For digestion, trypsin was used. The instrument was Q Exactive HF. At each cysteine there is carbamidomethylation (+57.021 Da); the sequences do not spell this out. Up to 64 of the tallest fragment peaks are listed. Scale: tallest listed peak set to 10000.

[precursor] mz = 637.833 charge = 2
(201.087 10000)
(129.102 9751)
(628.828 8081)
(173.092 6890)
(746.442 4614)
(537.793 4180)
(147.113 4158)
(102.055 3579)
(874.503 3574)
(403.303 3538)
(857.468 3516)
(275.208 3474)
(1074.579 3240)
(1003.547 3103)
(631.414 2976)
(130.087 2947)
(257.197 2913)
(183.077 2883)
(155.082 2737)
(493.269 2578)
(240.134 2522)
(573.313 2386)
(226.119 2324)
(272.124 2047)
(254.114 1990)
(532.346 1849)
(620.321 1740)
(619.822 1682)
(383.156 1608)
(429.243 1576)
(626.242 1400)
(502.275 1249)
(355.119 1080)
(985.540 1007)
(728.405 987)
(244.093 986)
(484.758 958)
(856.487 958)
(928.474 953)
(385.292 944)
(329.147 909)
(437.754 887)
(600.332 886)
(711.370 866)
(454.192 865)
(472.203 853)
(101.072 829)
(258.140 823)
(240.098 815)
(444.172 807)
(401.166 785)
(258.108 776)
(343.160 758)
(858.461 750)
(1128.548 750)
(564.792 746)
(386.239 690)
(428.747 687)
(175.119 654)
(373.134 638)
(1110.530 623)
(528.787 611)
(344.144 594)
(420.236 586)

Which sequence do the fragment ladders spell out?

Precursor m/z 637.833 at 2+ works out to 1273.651 Da neutral mass.

y series, C-terminal residue first, counted from water plus a proton (19.018):
y1 147.113: +128.095 = K
y2 275.208: +128.095 = K
y3 403.303: +128.095 = K
y4 532.346: +129.043 = E
y5 631.414: +99.068 = V
y6 746.442: +115.028 = D
y7 874.503: +128.061 = Q
y8 1003.547: +129.044 = E
y9 1074.579: +71.032 = A
Mass difference, last y ion to MH+: 200.08 = possibly A + E (order not shown)

We read the b series from the N-terminus, starting from a proton (1.007):
b2 201.087: +200.080 = possibly A + E (order not shown)
b3 272.124: +71.037 = A
b4 401.166: +129.042 = E
b? 1128.548: +727.382 = unidentified residues
Delta (MH+ - H2O - last b): 128.10 = K

Partial sequence: (200.080 Da)AEQDVEKKK.

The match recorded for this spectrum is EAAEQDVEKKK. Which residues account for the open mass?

Gap 200.080 -> EA (200.080)
Peptide mass: 1273.651 Da (calculated).

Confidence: 0.99
Fragment matches:
101.072  Q immonium
102.055  a1
129.102  y1-H2O
130.087  y1-NH3
147.113  y1
173.092  a2
183.077  b2-H2O
201.087  b2
240.098  internal EQ-H2O
244.093  internal QD
254.114  b3-H2O
257.197  y2-H2O
258.108  internal EQ
272.124  b3
275.208  y2
329.147  internal AEQ
343.160  internal QDV
344.144  internal DVE
373.134  internal EQD
383.156  b4-H2O
385.292  y3-H2O
386.239  internal EKK
401.166  b4
403.303  y3
428.747  y7-H2O++
429.243  y7-NH3++
437.754  y7++
444.172  internal AEQD
472.203  internal EQDV
493.269  y8-H2O++
502.275  y8++
528.787  y9-H2O++
532.346  y4
537.793  y9++
573.313  y10++
626.242  b6-H2O
628.828  prec-H2O++
631.414  y5
746.442  y6
856.487  y7-H2O
857.468  y7-NH3
874.503  y7
985.540  y8-H2O
1003.547  y8
1074.579  y9
1128.548  b10